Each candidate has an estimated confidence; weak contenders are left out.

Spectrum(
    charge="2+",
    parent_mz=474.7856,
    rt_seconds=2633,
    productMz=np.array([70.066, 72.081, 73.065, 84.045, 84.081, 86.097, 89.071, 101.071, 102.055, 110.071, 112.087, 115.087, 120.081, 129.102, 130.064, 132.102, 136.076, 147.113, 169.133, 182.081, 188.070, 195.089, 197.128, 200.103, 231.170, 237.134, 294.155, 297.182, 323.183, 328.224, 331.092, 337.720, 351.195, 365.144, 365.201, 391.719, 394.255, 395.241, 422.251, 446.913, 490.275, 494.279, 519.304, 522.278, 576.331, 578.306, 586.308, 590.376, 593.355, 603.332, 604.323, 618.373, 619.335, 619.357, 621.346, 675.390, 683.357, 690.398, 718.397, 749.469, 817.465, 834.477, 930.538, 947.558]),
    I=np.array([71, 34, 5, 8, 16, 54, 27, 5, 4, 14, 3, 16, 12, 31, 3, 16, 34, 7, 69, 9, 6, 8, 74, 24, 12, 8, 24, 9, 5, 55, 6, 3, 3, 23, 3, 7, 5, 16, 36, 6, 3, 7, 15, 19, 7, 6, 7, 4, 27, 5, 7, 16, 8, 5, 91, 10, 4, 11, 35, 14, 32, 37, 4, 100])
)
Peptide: AQKGHVPVL (prob. 0.99)
Formula: C43H73N13O11; Monoisotopic mass: 947.5553 Da; Bond coverage: 5 of 8; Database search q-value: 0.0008; Protein match: Ankyrin repeat and death domain-containing protein 1A (ANKDD1A, Q495B1); Organism: Homo sapiens
Peaks accounted for: 70.07 imm P; 72.08 imm V; 84.05 imm Q-NH3; 84.08 imm K-NH3; 86.10 imm L/I; 101.07 imm Q; 110.07 imm H; 132.10 y1; 200.10 b2; 231.17 y2; 294.16 internal GHV; 323.18 internal KGH; 328.22 y3; 422.25 internal KGHV; 494.28 a5; 522.28 b5; 593.36 a6; 603.33 b6-H2O; 604.32 b6-NH3; 621.35 b6; 718.40 b7; 749.47 y7; 817.47 b8

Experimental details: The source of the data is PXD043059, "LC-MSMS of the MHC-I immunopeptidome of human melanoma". Species: Homo sapiens. Experimental condition: extract: MHC class I immunoprecipitated peptides. Was there a digestion step? No, the peptides were measured without protease treatment. The data come from orbitrap.